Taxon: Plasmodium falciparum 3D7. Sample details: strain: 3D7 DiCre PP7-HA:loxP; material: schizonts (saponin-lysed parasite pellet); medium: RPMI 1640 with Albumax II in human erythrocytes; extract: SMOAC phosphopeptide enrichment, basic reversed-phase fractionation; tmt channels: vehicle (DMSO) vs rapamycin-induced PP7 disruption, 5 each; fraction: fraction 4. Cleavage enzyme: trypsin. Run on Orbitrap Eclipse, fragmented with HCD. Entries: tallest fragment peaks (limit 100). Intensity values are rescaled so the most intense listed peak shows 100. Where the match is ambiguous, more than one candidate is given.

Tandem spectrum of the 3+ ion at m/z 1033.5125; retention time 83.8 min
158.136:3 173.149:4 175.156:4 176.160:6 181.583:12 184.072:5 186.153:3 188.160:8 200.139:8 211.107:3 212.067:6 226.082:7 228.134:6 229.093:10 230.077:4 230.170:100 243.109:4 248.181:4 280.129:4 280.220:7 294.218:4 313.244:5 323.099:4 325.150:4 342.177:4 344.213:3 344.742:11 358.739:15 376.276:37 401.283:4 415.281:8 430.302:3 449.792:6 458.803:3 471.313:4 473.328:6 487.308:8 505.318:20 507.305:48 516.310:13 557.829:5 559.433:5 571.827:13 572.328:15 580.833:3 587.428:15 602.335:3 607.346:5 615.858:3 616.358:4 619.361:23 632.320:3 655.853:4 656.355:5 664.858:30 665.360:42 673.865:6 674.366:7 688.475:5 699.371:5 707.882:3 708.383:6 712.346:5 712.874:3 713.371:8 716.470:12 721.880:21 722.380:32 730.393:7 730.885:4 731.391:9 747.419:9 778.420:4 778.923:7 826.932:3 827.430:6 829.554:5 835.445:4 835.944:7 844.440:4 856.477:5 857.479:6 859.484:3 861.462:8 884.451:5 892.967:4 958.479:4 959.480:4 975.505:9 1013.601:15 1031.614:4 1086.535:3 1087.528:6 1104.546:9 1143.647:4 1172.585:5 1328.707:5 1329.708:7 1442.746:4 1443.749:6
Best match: (tmt)-K(tmt)ELS(ph)DEADNLNNIENNQNEK(tmt)
Estimated probability: 0.99
Chemical formula: C117[13C]12H212N32[15N]3O50P
Precursor mass error: -0.5 ppm
Intensity explained: 70%
Bond coverage: 10 of 19
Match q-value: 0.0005
Organism: Plasmodium falciparum
Observed mass: 3097.516 Da
Stretches of unproven order: S4-I13
Peak annotations: [(376.28, "y1"), (505.32, "y2"), (619.36, "y3"), (747.42, "y4"), (861.46, "y5"), (975.51, "y6"), (1104.55, "y7"), (587.43, "b1"), (294.22, "b1(2+)"), (716.47, "b2"), (358.74, "b2(2+)"), (829.55, "b3"), (415.28, "b3(2+)"), (487.31, "y2-18"), (602.34, "y3-17"), (730.39, "y4-17"), (844.44, "y5-17"), (958.48, "y6-17"), (1086.54, "y7-18"), (1087.53, "y7-17"), (449.79, "b4-98(2+)"), (1013.60, "b5-98"), (507.31, "b5-98(2+)"), (571.83, "b6-98(2+)"), (607.35, "b7-98(2+)"), (1328.71, "b8-98"), (664.86, "b8-98(2+)"), (1442.75, "b9-98"), (721.88, "b9-98(2+)"), (778.42, "b10-98(2+)"), (835.45, "b11-98(2+)"), (559.43, "a1"), (688.48, "a2"), (200.14, "internal NL-28"), (228.13, "internal NL"), (229.09, "internal NN"), (230.08, "internal DN"), (243.11, "internal NQ"), (342.18, "internal NLN"), (230.17, "tag ion"), (572.33, "b6-98(2+)+i"), (665.36, "b8-98(2+)+i"), (722.38, "b9-98(2+)+i"), (778.92, "b10-98(2+)+i"), (835.94, "b11-98(2+)+i"), (959.48, "y6-17+i"), (1329.71, "b8-98+i"), (1443.75, "b9-98+i")]